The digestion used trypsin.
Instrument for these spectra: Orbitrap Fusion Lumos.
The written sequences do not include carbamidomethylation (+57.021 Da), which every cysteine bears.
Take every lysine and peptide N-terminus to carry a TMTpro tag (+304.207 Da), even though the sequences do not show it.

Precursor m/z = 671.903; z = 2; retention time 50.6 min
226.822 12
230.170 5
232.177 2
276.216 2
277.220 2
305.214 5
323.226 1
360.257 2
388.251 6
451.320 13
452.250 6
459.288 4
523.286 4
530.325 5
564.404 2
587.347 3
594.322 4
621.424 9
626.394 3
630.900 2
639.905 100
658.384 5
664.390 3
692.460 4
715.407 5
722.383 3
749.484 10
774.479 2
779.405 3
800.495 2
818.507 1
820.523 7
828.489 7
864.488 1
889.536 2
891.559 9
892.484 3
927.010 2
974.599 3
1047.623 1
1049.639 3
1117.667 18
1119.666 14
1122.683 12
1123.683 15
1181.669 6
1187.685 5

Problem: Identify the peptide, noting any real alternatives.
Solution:
#1 M(+15.99)AAGAGIK	firm, 99%

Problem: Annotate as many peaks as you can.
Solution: y1 = 451.320, y2 = 564.404, y3 = 621.424, y4 = 692.460, y5 = 749.484, y6 = 820.523, y7 = 891.559, b1 = 452.250, b2 = 523.286, b3 = 594.322, b5 = 722.383, b6 = 779.405, b7 = 892.484, b2-64 = 459.288, b3-64 = 530.325, b4-64 = 587.347, b5-64 = 658.384, b6-64 = 715.407, b7-64 = 828.489, a7 = 864.488, prec-64^2+ = 639.905, intact tag = 305.214

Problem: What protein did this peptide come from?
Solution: Major outer membrane protein (Bd0427, Q6MQN4), residues 313 to 320.